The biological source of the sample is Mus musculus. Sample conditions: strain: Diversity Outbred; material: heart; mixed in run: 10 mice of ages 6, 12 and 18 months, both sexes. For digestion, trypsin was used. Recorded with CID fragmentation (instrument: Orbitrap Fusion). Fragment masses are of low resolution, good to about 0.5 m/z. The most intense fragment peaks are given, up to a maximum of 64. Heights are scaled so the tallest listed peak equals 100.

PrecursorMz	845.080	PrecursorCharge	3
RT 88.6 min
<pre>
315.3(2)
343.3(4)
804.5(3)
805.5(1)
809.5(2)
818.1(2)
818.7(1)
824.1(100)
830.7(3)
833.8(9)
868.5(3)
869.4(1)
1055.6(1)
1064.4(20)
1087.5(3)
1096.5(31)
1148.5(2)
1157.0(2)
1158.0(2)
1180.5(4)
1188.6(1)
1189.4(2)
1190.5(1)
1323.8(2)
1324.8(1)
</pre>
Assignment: (+229.16)-IPSAVGYQPTLATDMGTM(+15.99)QER and a sodium ion in place of a proton (+21.982 Da), position not fixed by the fragments - doubtful, 20%; (+229.16)-IPSAVGYQPTLATDM(+15.99)GTMQER, carrying a sodium ion in place of a proton (+21.982 Da) at an undetermined site - doubtful, 15%; other - leaning, 65%
The doubt is over which residue is modified.
Peak annotations, assuming the first:
- b(14)-H2O++, 824.1
- y(20)++, 1096.5
- b(14)++, 833.8
- b(1), 343.3
- b(20)++, 1180.5
- y(7), 868.5
- y(7) M+1, 869.4